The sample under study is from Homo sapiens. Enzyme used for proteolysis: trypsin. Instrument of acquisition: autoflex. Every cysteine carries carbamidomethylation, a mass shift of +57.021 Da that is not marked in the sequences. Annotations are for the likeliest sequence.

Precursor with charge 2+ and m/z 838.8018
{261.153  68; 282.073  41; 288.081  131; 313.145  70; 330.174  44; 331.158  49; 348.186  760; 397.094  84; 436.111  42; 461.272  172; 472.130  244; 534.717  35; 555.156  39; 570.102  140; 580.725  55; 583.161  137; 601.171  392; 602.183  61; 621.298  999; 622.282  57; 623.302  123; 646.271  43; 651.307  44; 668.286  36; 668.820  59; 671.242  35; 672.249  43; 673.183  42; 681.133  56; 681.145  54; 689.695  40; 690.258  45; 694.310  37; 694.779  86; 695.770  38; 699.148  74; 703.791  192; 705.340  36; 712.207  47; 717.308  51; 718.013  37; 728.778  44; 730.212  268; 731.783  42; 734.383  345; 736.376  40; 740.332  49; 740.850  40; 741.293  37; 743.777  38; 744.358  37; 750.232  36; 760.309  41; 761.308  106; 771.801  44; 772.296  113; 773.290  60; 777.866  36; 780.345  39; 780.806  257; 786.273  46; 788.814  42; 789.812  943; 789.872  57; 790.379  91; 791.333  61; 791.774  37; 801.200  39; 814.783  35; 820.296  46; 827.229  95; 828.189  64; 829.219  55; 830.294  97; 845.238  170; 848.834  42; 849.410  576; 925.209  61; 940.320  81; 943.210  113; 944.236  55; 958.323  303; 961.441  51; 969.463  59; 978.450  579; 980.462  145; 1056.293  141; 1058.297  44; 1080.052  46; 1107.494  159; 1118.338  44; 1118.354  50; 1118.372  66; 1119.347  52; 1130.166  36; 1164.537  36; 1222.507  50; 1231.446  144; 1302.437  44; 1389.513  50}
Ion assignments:
621.298: y5
789.812: parent-H3PO4 2+
348.186: y3
978.450: y8
849.410: y7
601.171: b6-H3PO4
734.383: y6
958.323: b9-H3PO4
730.212: b7-H3PO4
472.130: b5-H3PO4
703.791: y12-H3PO4 2+
461.272: y4
845.238: b8-H3PO4
1107.494: y9
1231.446: b11-H3PO4
1056.293: b9
570.102: b5
288.081: b3
943.210: b8
761.308: y13-H3PO4 2+
830.294: parent-NH3 2+
699.148: b6
261.153: y2
828.189: b7
925.209: b8-H2O
681.145: b6-H2O
1118.354: b10-H3PO4
1389.513: y11
1222.507: y10
331.158: y3-NH3
330.174: y3-H2O
646.271: y11-H3PO4 2+
743.777: y12-H2O 2+
Assignment: GDDS[+79.9663]DEEDLCISNK (high)
Modified residues: phosphorylation on S4
Elemental formula: C61H98N17O34PS
Precursor mass error: -1.8 ppm
Cleavages seen: 10 of 13
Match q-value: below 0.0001
Taxon: Homo sapiens
Precursor neutral mass: 1675.589 Da
Stretches of unproven order: G1-D3, N13-K14